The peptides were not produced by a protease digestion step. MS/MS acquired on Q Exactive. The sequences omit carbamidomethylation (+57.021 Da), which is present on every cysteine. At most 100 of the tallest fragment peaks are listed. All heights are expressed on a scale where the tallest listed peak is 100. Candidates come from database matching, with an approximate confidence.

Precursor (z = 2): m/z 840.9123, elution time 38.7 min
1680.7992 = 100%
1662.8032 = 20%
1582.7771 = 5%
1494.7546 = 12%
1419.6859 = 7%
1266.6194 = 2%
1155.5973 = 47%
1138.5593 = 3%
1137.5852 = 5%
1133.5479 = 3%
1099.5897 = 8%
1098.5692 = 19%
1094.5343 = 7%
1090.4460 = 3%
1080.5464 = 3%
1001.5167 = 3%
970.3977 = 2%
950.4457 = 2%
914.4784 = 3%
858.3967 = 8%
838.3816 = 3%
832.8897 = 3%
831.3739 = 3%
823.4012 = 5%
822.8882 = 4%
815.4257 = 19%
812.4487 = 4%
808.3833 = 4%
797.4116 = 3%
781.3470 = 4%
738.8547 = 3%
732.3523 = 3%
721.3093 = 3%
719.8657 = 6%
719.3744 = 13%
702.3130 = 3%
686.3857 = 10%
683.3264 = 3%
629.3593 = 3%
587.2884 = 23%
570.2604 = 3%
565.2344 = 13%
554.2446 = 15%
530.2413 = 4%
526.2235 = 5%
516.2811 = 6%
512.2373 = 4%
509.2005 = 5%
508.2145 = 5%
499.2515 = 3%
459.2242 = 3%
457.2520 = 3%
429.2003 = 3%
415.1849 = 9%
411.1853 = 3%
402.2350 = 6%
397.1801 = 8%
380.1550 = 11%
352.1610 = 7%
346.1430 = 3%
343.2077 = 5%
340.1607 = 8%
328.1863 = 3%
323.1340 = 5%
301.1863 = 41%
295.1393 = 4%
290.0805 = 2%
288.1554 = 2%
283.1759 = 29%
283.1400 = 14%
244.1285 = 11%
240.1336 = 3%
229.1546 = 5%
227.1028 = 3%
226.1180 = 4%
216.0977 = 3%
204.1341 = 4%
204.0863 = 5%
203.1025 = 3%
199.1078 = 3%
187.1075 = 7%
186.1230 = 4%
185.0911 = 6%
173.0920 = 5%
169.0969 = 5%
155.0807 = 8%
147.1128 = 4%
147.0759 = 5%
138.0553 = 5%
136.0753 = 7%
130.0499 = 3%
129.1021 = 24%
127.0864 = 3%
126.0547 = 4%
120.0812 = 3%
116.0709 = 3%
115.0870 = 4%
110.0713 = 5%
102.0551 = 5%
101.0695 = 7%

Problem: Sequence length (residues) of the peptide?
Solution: The peptide is 18 residues long.

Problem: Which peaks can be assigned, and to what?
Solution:
  101.07 immonium Q
  102.06 a1
  129.10 y1-H2O
  147.11 y1
  186.12 y2-H2O
  187.11 y2-NH3
  204.13 y2
  216.10 a3
  283.14 PGQ internal
  283.18 y3-H2O
  301.19 y3
  323.13 b4-H2O
  340.16 GPGQ internal
  380.16 b5-H2O
  402.24 y4
  499.25 y5-NH3
  508.21 b6-H2O
  509.20 b6-NH3
  516.28 y5
  526.22 b6
  565.23 b7-H2O
  629.36 y6
  686.39 y7
  719.37 y15^2
  797.41 y8-H2O
  815.43 y8
  914.48 y9
  1001.52 y10
  1098.57 y11
  1137.59 y12-H2O
  1138.56 y12-NH3
  1155.60 y12
  1266.62 y13-NH3
  1494.75 y16

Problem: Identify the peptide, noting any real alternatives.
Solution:
#1 EGGPGQGPSVEGLNTPGK (near certain)

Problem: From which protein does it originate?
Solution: ADP-ribosylation factor GTPase-activating protein 3 (Arfgap3, Q9D8S3), residues 188 to 205.

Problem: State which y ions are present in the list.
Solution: y1, y2, y3, y4, y5, y6, y7, y8, y9, y10, y11, y12, y15 and y16.

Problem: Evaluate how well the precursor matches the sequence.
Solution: -0.9 ppm, based on a calculated m/z of 840.9130.

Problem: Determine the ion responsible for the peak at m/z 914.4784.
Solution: Peak at m/z 914.4784, assigned y9: the last 9 residues (VEGLNTPGK), charge 1+.